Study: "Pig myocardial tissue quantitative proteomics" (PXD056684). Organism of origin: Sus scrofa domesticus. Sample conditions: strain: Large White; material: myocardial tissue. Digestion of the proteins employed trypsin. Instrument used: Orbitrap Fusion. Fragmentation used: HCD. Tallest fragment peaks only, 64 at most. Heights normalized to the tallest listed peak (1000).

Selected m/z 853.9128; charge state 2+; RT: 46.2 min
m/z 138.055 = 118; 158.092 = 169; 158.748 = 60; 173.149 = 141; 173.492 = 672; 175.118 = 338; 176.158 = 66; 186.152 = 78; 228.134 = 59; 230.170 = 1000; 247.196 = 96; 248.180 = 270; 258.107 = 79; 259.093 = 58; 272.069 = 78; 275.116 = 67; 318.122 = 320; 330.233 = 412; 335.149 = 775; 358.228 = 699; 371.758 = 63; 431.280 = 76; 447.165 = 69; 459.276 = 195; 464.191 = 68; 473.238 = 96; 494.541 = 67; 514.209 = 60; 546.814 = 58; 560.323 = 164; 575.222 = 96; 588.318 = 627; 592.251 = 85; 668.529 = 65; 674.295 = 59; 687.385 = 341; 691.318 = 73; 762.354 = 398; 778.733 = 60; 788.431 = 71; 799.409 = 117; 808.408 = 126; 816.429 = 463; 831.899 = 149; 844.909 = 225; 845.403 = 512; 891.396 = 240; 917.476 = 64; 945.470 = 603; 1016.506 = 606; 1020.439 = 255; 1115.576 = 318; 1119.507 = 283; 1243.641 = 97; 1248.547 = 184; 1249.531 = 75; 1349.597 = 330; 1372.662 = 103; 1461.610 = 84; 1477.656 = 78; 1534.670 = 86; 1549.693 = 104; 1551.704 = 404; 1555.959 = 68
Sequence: (tmt)-QTEVEEAVQEC(cam)R
Confidence in the match: near certain
Monoisotopic mass: 1705.8144 Da | Precursor neutral mass: 1705.811 Da | Termini: one end was not made by the enzyme
Assignments: y1 at 175.118, y2 at 335.149, y3 at 464.191, y4 at 592.251, y5 at 691.318, y6 at 762.354, y7 at 891.396, y8 at 1020.439, y9 at 1119.507, y10 at 1248.547, y11 at 1349.597, b1 at 358.228, b2 at 459.276, b3 at 588.318, b4 at 687.385, b5 at 816.429, b6 at 945.470, b7 at 1016.506, b8 at 1115.576, b9 at 1243.641, y1-17 at 158.092, y2-17 at 318.122, y3-17 at 447.165, y4-17 at 575.222, y5-17 at 674.295, b5-17 at 799.409, a1 at 330.233, a2 at 431.280, a3 at 560.323, a5 at 788.431, a6 at 917.476, precursor-18^2+ at 844.909, precursor-17^2+ at 845.403, internal-VQ at 228.134, internal-QE at 258.107, internal-EE at 259.093, cleaved tag at 230.170